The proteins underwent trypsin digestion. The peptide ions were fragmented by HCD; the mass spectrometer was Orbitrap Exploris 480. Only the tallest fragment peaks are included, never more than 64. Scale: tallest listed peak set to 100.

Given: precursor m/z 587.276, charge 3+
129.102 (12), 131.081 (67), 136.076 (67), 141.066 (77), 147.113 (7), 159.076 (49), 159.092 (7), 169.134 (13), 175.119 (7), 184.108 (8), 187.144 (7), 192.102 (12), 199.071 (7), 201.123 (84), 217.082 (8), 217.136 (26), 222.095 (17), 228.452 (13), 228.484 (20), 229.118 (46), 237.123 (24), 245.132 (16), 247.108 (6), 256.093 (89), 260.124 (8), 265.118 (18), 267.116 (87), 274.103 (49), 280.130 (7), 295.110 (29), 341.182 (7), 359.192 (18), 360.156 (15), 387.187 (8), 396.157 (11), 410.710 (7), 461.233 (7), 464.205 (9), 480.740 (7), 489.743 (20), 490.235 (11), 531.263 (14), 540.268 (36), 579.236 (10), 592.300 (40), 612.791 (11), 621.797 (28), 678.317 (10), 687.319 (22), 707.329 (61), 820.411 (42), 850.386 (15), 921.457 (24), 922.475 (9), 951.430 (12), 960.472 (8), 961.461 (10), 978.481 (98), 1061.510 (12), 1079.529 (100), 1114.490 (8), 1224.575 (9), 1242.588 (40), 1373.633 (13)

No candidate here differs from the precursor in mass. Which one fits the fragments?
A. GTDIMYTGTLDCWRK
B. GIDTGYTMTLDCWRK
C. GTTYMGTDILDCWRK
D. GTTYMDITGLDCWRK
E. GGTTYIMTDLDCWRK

Candidate A. Compare the matched b and y ions: 18 for A, 10 for B, 7 for C, 9 for D and 5 for E.

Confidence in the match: 0.99
Marked peaks: 129.102 y1-18 | 131.081 a2 | 136.076 imm(Y) | 141.066 b2-18 | 147.113 y1 | 159.076 b2 | 159.092 imm(W) | 199.071 int(TD-18) | 201.123 int(DI-28) | 217.082 int(TD) | 217.136 int(IM-28) | 229.118 int(DI) | 237.123 int(YT-28) | 245.132 int(IM) | 247.108 int(YT-18) | 256.093 b3-18 | 260.124 int(TGT) | 265.118 int(YT) | 267.116 int(MY-28) | 274.103 b3 | 295.110 int(MY) | 359.192 a4 | 360.156 int(DIM) | 387.187 b4 | 396.157 int(MYT) | 410.710 y6^2 | 461.233 y7^2 | 480.740 y8-18^2 | 489.743 y8^2 | 531.263 y9-18^2 | 540.268 y9^2 | 592.300 y4 | 612.791 y10-18^2 | 621.797 y10^2 | 678.317 y11-18^2 | 687.319 y11^2 | 707.329 y5 | 820.411 y6 | 921.457 y7 | 960.472 y8-18 | 961.461 y8-17 | 978.481 y8 | 1061.510 y9-18 | 1079.529 y9 | 1224.575 y10-18 | 1242.588 y10 | 1373.633 y11